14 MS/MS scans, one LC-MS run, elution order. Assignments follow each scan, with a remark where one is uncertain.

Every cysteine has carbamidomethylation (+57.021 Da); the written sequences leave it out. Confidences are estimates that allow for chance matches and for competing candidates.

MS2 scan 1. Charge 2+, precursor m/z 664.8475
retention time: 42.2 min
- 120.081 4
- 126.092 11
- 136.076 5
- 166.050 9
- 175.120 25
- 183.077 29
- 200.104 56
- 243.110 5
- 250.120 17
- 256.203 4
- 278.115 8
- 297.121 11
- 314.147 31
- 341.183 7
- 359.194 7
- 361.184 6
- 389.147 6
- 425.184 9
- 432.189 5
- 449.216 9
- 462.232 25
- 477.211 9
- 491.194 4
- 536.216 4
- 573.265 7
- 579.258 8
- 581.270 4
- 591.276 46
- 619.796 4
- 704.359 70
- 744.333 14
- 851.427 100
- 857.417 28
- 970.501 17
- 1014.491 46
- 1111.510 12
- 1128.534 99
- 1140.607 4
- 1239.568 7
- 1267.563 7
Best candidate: TSK[+42.0106]ILYENYR - 90%
Explained intensity: 16%; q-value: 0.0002; Source protein: Cell division control protein 3 (CDC3, P32457); Species: Saccharomyces cerevisiae; Precursor neutral mass: 1327.680 Da; Residues the ladder does not order: T1-S2, E7-Y9
Assignments: y6 = 857.417, y1 = 175.120, y7 = 970.501, y5 = 744.333, immonium K(ac)-NH3 = 126.092, b3 = 359.194, b3-H2O = 341.183, immonium Y = 136.076, y4 = 581.270, y8 = 1140.607

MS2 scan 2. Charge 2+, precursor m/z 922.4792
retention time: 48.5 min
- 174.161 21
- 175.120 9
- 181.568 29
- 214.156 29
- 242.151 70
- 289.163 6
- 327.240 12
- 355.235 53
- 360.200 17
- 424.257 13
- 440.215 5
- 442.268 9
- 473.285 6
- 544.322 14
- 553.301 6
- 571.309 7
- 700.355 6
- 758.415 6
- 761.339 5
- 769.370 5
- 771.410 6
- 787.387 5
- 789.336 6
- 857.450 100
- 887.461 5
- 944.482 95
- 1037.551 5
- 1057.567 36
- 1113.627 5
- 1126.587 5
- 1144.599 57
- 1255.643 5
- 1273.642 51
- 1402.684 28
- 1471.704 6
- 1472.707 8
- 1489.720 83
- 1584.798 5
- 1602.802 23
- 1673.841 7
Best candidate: K[+42.0106]AISEESLSPSEAIANR - 99%
Explained intensity: 89%; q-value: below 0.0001; Source protein: Altered inheritance of mitochondria protein 21 (AIM21, P40563); Species: Saccharomyces cerevisiae; Precursor neutral mass: 1842.944 Da; Residues the ladder does not order: P10-E12
Assignments: y8 = 857.450, y9 = 944.482, y14 = 1489.720, b2 = 242.151, y11 = 1144.599, b3 = 355.235, y12 = 1273.642, y10 = 1057.567, a2 = 214.156, y13 = 1402.684, y15 = 1602.802, y3 = 360.200, y5 = 544.322, b4-H2O = 424.257, a3 = 327.240, y1 = 175.120, b4 = 442.268, y14-H2O M+1 = 1472.707, b5 = 571.309, y16 = 1673.841, b5-H2O = 553.301, y4 = 473.285, b6 = 700.355, y14-H2O = 1471.704, y2 = 289.163, y11-H2O = 1126.587, y15-H2O = 1584.798, b7-H2O = 769.370, b7 = 787.387, y12-H2O = 1255.643

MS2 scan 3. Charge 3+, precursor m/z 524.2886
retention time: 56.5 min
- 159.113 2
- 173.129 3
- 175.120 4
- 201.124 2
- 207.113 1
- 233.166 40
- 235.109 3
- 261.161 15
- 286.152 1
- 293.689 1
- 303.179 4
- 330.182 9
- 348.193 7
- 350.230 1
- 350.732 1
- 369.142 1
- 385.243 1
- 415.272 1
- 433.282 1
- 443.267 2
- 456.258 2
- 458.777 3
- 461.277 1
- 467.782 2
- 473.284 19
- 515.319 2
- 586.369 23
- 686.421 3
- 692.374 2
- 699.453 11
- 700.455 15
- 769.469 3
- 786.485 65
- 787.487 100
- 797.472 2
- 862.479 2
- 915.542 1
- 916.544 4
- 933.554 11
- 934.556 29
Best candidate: EEQLVNTAVK[+42.0106]ELR - 55%
Precursor neutral mass: 1569.844 Da
Assignments: y1 = 175.120, y5 = 686.421, b3-H2O = 369.142

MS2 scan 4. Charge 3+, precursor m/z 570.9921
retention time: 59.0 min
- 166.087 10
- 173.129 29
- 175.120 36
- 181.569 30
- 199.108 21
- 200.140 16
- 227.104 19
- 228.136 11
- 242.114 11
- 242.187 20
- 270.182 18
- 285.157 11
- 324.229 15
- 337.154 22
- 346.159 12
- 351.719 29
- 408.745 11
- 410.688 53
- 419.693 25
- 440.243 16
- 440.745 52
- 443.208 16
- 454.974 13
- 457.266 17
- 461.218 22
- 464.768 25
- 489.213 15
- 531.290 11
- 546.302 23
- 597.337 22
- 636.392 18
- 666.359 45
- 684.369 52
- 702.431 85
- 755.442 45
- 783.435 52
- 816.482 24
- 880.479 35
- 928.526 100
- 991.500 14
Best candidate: RLPTESVPEPK[+42.0106]LFR - 90%
Explained intensity: 53%; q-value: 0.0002; Source protein: Large ribosomal subunit protein eL20A (RPL20A, P0CX23); Species: Saccharomyces cerevisiae; Precursor neutral mass: 1709.954 Da; Residues the ladder does not order: R1-E5, P10-F13
Assignments: y7 = 928.526, y5 = 702.431, b7 = 783.435, b8++ = 440.745, b6 = 684.369, a7 = 755.442, b6-H2O = 666.359, y1 = 175.120, y5++ = 351.719, y7++ = 464.768, b5 = 597.337, internal PT = 199.108, internal PE = 227.104

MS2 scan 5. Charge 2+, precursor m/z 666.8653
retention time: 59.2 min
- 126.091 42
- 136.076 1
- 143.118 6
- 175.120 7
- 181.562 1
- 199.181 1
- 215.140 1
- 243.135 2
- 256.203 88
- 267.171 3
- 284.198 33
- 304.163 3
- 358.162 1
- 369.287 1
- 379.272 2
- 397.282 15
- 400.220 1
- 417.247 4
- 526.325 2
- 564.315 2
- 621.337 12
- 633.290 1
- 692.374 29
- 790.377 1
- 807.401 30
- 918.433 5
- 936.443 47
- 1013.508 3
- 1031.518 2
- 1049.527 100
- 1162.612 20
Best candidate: K[+42.0106]LLEDAGFIER - 98%
Explained intensity: 98%; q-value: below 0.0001; Source protein: SEC14 cytosolic factor (SEC14, P24280); Species: Saccharomyces cerevisiae; Precursor neutral mass: 1331.716 Da; Residues the ladder does not order: none
Assignments: y9 = 1049.527, a2 = 256.203, y8 = 936.443, immonium K(ac)-NH3 = 126.091, b2 = 284.198, y7 = 807.401, y6 = 692.374, y10 = 1162.612, b3 = 397.282, y5 = 621.337, y1 = 175.120, a1 = 143.118, y8-H2O = 918.433, y3 = 417.247, y2 = 304.163, b2-NH3 = 267.171, y4 = 564.315, y9-H2O = 1031.518, internal LE = 243.135, b4 = 526.325, b3-H2O = 379.272, a3 = 369.287, internal LE-CO = 215.140, y7-NH3 = 790.377, y3-NH3 = 400.220, internal LED = 358.162

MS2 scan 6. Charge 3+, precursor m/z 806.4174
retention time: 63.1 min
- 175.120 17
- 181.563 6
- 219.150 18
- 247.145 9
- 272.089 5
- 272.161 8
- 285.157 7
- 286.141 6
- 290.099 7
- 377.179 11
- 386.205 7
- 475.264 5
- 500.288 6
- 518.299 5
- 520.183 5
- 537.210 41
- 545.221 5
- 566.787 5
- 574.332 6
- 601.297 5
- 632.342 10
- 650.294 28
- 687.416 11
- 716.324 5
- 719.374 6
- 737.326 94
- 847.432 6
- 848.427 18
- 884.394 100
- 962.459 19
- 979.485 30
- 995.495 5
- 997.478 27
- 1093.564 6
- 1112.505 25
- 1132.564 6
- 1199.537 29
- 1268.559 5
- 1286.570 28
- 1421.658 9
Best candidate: [+42.0106]-TTDNAK[+42.0106]AQLTSSSGGNIIVVSNR - 60%
Precursor neutral mass: 2416.230 Da
Assignments: y1 = 175.120, y6 = 687.416, y5 = 574.332, y4 = 475.264, b5 = 545.221

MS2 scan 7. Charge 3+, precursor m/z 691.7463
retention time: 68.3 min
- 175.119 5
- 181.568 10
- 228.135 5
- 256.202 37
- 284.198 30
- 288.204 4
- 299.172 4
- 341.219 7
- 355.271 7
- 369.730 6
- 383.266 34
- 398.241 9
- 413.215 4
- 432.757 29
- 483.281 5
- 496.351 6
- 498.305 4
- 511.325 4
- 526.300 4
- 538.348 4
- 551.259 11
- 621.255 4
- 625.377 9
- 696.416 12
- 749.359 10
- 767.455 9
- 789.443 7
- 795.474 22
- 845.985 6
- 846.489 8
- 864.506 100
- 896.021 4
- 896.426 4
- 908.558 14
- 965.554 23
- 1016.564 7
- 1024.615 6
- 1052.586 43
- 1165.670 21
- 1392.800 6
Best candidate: K[+42.0106]LVIGQGGLLSTPAASHIIR - 65% / [+42.0106]-KLVIGQGGLLSTPAASHIIR - 35%
The doubt is over which residue is modified.
Source protein: Phosphoglucomutase 1 (PGM1, P33401); Species: Saccharomyces cerevisiae; Precursor neutral mass: 2072.217 Da
Assignments, assuming the first: y8 = 864.506, y10 = 1052.586, a2 = 256.202, b3 = 383.266, b2 = 284.198, y8++ = 432.757, y9 = 965.554, b8 = 795.474, y11 = 1165.670, b9 = 908.558, y6 = 696.416, y7 = 767.455, y5 = 625.377, b8++ = 398.241, y8-H2O = 846.489, a3 = 355.271, y16++ = 789.443, b6++ = 341.219, b4 = 496.351, b7++ = 369.730, y14 = 1392.800, y17++ = 845.985, y1 = 175.119, internal GGL = 228.135, y9++ = 483.281, y4 = 538.348, internal IGQ = 299.172, b10++ = 511.325, y2 = 288.204

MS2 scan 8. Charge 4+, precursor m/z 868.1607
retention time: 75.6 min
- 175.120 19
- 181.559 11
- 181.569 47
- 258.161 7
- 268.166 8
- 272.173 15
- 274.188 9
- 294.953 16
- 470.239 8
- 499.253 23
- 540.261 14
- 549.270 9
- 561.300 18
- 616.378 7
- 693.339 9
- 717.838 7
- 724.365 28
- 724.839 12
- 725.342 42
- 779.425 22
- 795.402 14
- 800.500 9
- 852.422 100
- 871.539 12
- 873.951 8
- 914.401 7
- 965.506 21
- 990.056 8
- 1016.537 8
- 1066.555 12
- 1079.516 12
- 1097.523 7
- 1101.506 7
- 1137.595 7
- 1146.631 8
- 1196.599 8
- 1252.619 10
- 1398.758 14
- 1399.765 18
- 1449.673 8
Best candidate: MK[+42.0106]HLNICGTVGSIDNDMSTTDATIGAYSALDR - 85%
Explained intensity: 48%; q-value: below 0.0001; Source protein: ATP-dependent 6-phosphofructokinase subunit beta (PFK2, P16862); Species: Saccharomyces cerevisiae; Precursor neutral mass: 3468.614 Da; Residues the ladder does not order: M1-I6, C7-T9, G11-T20, S28-D31
Assignments: y8 = 852.422, y6 = 724.365, b6 = 779.425, y9 = 965.506, y1 = 175.120, y5 = 561.300, b9-H2O++ = 540.261, y7 = 795.402, b9-H2O = 1079.516, y10 = 1066.555, y12 = 1252.619, b9++ = 549.270, b10 = 1196.599, b9 = 1097.523, y11 = 1137.595

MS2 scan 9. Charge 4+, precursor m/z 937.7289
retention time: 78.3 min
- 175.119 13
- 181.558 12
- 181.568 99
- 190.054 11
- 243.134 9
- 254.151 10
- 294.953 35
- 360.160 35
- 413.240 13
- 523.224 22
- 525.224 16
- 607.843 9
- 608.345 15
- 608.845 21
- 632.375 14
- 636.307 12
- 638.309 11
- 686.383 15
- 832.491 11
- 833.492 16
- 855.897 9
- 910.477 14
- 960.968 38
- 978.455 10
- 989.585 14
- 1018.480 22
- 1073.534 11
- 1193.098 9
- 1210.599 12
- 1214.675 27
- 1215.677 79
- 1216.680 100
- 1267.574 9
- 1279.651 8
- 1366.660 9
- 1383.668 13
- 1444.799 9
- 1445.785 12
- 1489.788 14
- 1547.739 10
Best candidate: ALIDLQIK[+42.0106]NLSTM[+15.9949]NVDPLYSSYHYSHPTLAER - 90%
Explained intensity: 19%; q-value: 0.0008; Source protein: CAAX prenyl protease 1 (STE24, P47154); Species: Saccharomyces cerevisiae; Precursor neutral mass: 3746.886 Da; Residues the ladder does not order: A1-D4, L5-V15, P17-L18, S20-Y22, S25-H26, P27-E31
Assignments: y16++ = 960.968, y17++ = 1018.480, y6 = 686.383, y8 = 910.477, y1 = 175.119, b4 = 413.240, y10 = 1210.599, y9 = 1073.534, y13 = 1547.739, y14++ = 855.897

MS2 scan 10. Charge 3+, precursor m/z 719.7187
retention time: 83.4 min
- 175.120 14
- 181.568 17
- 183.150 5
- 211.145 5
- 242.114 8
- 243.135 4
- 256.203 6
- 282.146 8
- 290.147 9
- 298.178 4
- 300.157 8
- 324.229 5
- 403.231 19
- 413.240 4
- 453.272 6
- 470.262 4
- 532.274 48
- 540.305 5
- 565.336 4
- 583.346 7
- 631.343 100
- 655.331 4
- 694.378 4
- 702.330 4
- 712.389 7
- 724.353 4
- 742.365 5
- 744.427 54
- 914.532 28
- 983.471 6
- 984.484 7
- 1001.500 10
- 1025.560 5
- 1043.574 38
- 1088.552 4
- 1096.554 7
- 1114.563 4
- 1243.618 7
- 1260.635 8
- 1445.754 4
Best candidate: ATSPLLESDSIEK[+42.0106]IVEIDR - 99%
Explained intensity: 87%; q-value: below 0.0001; Source protein: Proteasome subunit alpha type-5 (PUP2, P32379); Species: Saccharomyces cerevisiae; Precursor neutral mass: 2156.134 Da; Residues the ladder does not order: A1-L5, S8-I11
Assignments: y5 = 631.343, y6 = 744.427, y4 = 532.274, y8 = 1043.574, y7 = 914.532, y3 = 403.231, y1 = 175.120, y2 = 290.147, b3-H2O = 242.114, internal EK[+42.0106] = 300.157, internal EK[+42.0106]-H2O = 282.146, b12 = 1243.618, b11-H2O = 1096.554, b7 = 712.389, b6 = 583.346, internal PLLE = 453.272, b10-H2O = 983.471, internal PL = 211.145, internal PLL = 324.229, internal PL-CO = 183.150, internal PLLES = 540.305, y8-H2O = 1025.560, internal PLLESD = 655.331, b5 = 470.262, b6-H2O = 565.336, y12 = 1445.754, internal LE = 243.135, internal SPL = 298.178, internal IEK[+42.0106] = 413.240, b7-H2O = 694.378, b11 = 1114.563

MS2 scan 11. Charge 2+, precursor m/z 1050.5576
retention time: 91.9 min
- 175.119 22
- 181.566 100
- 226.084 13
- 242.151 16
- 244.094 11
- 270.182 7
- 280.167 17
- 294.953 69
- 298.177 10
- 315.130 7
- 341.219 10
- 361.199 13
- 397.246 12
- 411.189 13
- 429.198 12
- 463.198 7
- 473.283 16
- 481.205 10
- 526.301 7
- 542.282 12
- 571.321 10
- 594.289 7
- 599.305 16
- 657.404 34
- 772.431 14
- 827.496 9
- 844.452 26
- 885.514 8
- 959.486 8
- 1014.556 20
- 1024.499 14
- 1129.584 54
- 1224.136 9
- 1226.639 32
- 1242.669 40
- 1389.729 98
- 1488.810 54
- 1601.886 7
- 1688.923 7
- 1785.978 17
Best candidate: ENAPSIVFIDEIDAIGK[+42.0106]AR - 99%
Explained intensity: 59%; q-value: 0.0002; Source protein: Mitochondrial inner membrane m-AAA protease component YTA12 (YTA12, P40341); Species: Saccharomyces cerevisiae; Precursor neutral mass: 2099.101 Da; Residues the ladder does not order: E1-N2, A14-I15, G16-A18
Assignments: y12 = 1389.729, y10 = 1129.584, y13 = 1488.810, y11 = 1242.669, y6 = 657.404, y1 = 175.119, y9 = 1014.556, y16 = 1785.978, internal PSI-H2O = 280.167, y4 = 473.283, internal K[+42.0106]A = 242.151, y7 = 772.431, b2-H2O = 226.084, internal PSIV = 397.246, internal EIDA = 429.198, b2 = 244.094, internal PSI = 298.177, internal IGK[+42.0106] = 341.219, b5-H2O = 481.205, y8 = 885.514, y15 = 1688.923, b3 = 315.130, y14 = 1601.886, b6-H2O = 594.289

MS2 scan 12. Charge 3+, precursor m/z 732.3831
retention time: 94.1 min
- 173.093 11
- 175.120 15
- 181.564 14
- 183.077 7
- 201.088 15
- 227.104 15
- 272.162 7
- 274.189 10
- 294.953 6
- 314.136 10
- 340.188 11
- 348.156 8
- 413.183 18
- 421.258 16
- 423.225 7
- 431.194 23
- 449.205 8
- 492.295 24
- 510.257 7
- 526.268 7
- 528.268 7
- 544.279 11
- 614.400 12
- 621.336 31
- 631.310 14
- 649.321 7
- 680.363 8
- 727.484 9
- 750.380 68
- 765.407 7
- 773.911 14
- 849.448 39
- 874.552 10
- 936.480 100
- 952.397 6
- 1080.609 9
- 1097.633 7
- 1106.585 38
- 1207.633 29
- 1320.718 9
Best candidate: EAFTLSPELTK[+42.0106]SVEEAFVR - 99%
Explained intensity: 80%; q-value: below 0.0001; Source protein: Valine--tRNA ligase, mitochondrial (VAS1, P07806); Species: Saccharomyces cerevisiae; Precursor neutral mass: 2194.127 Da; Residues the ladder does not order: E1-A2, L5-S6, P7-E8
Assignments: y8 = 936.480, y6 = 750.380, y7 = 849.448, y9 = 1106.585, y5 = 621.336, y10 = 1207.633, y4 = 492.295, b4-H2O = 431.194, y3 = 421.258, b2 = 201.088, internal PE = 227.104, y1 = 175.120, y13++ = 773.911, b6-H2O = 631.310, b5-H2O = 544.279, internal PEL = 340.188, a2 = 173.093, y2 = 274.189, internal SPE = 314.136, y11 = 1320.718, b3 = 348.156, b4 = 449.205, b2-H2O = 183.077, b6 = 649.321, internal TK[+42.0106] = 272.162

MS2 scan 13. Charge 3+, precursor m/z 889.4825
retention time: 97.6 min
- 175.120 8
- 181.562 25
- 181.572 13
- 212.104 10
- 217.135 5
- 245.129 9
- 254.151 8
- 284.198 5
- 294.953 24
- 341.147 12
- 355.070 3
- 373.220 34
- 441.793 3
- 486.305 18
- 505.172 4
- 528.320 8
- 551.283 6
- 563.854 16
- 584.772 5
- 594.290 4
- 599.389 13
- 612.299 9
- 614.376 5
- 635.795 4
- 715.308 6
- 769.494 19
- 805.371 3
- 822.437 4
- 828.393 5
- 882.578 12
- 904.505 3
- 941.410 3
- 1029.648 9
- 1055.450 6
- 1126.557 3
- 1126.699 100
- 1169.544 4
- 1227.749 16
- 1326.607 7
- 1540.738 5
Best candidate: ASLPNEPICTENLTPFIK[+42.0106]LLPTR - 99%
Explained intensity: 78%; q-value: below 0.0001; Source protein: GPI transamidase component GPI16 (GPI16, P38875); Species: Saccharomyces cerevisiae; Precursor neutral mass: 2665.426 Da; Residues the ladder does not order: A1-E6, P7-I8, C9-N12, P21-T22
Assignments: y9 = 1126.699, y3 = 373.220, y6 = 769.494, y4 = 486.305, y9++ = 563.854, y10 = 1227.749, y5 = 599.389, internal PNE = 341.147, y7 = 882.578, internal PN = 212.104, y8 = 1029.648, b6 = 612.299, internal PF = 245.129, b3-H2O = 254.151, internal PFIK[+42.0106] = 528.320, y1 = 175.120, b12 = 1326.607, internal PNEPI = 551.283, internal PICTEN = 715.308, internal PF-CO = 217.135, internal IK[+42.0106] = 284.198, y10++ = 614.376, b14 = 1540.738, b6-H2O = 594.290, b8 = 822.437, internal CTEN = 505.172, y7++ = 441.793

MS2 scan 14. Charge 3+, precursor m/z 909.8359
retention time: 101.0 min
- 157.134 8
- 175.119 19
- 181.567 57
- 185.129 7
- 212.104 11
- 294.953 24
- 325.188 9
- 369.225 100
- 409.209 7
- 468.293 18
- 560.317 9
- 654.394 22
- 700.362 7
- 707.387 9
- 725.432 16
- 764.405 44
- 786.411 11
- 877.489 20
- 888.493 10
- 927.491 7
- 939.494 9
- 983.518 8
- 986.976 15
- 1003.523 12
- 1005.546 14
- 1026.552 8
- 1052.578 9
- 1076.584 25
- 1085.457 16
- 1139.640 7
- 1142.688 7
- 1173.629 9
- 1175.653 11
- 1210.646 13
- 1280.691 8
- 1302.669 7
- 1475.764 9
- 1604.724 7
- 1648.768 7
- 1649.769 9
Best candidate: GLGSSGAAVVAGVILGNEVAQLGFSK[+42.0106]QR - 90%
Explained intensity: 32%; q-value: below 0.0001; Source protein: Homoserine kinase (THR1, P17423); Species: Saccharomyces cerevisiae; Precursor neutral mass: 2726.486 Da; Residues the ladder does not order: G1-V9, V10-G12, G16-E18, S25-Q27
Assignments: y6 = 764.405, y9 = 1076.584, y7 = 877.489, y1 = 175.119, y8 = 1005.546, y14-NH3++ = 786.411, y10 = 1175.653, y4 = 560.317, y5 = 707.387, y13 = 1475.764, b13 = 1026.552, b9 = 700.362, b14 = 1139.640, b12 = 927.491

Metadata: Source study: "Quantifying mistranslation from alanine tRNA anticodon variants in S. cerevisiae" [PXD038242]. Source organism: Saccharomyces cerevisiae. The study measures how much alanine is wrongly incorporated into yeast proteins when cells express one of 57 alanine tRNAs with altered anticodons. Each strain carries a single-copy plasmid with one tRNA variant under doxycycline induction, and the proteome is analysed by LC-MS/MS to detect substitutions of the codon-specified amino acid by alanine. Conditions of this sample: material: cells; medium: medium lacking leucine and uracil. Protease for the digest: trypsin. The instrument was Orbitrap Eclipse, and the fragmentation method was HCD.